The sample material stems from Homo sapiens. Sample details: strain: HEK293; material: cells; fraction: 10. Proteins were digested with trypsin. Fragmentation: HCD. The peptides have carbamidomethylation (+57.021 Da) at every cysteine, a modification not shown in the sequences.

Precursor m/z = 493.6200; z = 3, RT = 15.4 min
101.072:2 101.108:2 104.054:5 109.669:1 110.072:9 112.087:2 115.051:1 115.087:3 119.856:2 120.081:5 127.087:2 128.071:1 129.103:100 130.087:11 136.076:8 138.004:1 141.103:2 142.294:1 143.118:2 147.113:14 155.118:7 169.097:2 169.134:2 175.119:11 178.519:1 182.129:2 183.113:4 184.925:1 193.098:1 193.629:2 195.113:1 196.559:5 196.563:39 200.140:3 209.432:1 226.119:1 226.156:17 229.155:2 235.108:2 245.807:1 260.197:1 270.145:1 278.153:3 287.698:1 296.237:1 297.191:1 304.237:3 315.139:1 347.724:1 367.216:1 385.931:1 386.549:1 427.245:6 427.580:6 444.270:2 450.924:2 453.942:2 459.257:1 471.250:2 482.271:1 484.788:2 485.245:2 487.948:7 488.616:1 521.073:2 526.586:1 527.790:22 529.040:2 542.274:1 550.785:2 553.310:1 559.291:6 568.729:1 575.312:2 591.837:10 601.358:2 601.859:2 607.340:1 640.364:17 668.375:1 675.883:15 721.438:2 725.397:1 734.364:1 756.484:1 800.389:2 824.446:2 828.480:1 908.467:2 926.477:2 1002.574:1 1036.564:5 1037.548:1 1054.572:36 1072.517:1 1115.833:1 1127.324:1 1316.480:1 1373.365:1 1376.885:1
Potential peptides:
1. KAPKPERLPPSMK, probability 90%
PTMs: none; Chemical formula: C66H115N19O17S; Calculated mass: 1477.8439 Da; Intensity explained: 59%; Bonds covered: 8 of 12; Order not shown by the fragments: P5-E6, R7-L8, P9-S11
What each peak is:
147.113,y1
278.153,y2
559.291,y5
828.480,y7
1054.572,y9
527.790,y9^2
591.837,y10^2
640.364,y11^2
427.245,y11^3
675.883,y12^2
450.924,y12^3
200.140,b2
297.191,b3
601.358,b11^2
129.103,y1-H2O
130.087,y1-NH3
1036.564,y9-H2O
1037.548,y9-NH3
182.129,b2-H2O
183.113,b2-NH3
101.108,a1
487.948,precursor-NH3^3
721.438,internal PKPERL
104.054,immonium M
112.087,immonium R-NH3
427.580,y11^3 iso1
601.859,b11^2 iso1